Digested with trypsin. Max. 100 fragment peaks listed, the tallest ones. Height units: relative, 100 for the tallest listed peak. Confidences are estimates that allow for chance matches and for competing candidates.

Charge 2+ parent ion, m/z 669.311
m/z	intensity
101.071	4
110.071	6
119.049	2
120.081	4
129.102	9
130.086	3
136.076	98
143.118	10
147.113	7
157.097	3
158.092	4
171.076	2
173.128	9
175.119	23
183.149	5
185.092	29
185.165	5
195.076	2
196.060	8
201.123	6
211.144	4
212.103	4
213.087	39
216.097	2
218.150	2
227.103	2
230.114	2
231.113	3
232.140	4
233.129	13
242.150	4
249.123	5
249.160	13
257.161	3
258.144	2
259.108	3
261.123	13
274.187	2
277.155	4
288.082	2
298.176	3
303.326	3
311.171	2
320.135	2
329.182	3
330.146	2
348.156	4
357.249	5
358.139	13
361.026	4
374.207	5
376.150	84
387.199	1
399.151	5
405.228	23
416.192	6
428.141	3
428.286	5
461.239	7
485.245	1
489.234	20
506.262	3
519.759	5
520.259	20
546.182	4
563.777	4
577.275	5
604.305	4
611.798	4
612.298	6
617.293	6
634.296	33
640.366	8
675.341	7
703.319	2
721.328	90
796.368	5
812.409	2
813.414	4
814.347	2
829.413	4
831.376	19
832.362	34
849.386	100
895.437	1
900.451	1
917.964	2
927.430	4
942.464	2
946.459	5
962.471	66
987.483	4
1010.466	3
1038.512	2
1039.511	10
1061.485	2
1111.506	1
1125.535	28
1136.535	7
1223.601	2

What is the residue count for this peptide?
Length: 12 residues.

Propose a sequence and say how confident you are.
DPYLQSGGDMVR, 99%

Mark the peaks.
immonium Q at 101.071, immonium Y at 136.076, y(1)-NH3 at 158.092, y(1) at 175.119, a(2) at 185.092, b(2)-H2O at 195.076, b(2) at 213.087, internal QS at 216.097, internal PY-CO at 233.129, internal LQ at 242.150, internal YL-CO at 249.160, y(2)-NH3 at 257.161, internal PY at 261.123, y(2) at 274.187, internal YL at 277.155, internal LQS-H2O at 311.171, internal LQS at 329.182, a(3) at 348.156, b(3)-H2O at 358.139, internal PYL at 374.207, b(3) at 376.150, y(3) at 405.228, y(8)-H2O^2 at 416.192, a(4) at 461.239, b(4) at 489.234, y(4) at 520.259, y(5) at 577.275, y(11)^2 at 611.798, b(5) at 617.293, y(6) at 634.296, y(7)-H2O at 703.319, y(7) at 721.328, y(8)-H2O at 831.376, y(8)-NH3 at 832.362, y(8) at 849.386, y(9) at 962.471, y(10) at 1125.535

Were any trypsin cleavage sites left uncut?
Count: 0.

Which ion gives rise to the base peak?
Ion: y(8). m/z: 849.386. Corresponds to the last 8 residues (QSGGDMVR), charge 1+.

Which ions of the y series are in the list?
y1, y2, y3, y4, y5, y6, y7, y8, y9, y10 and y11.

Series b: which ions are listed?
b2, b3, b4 and b5.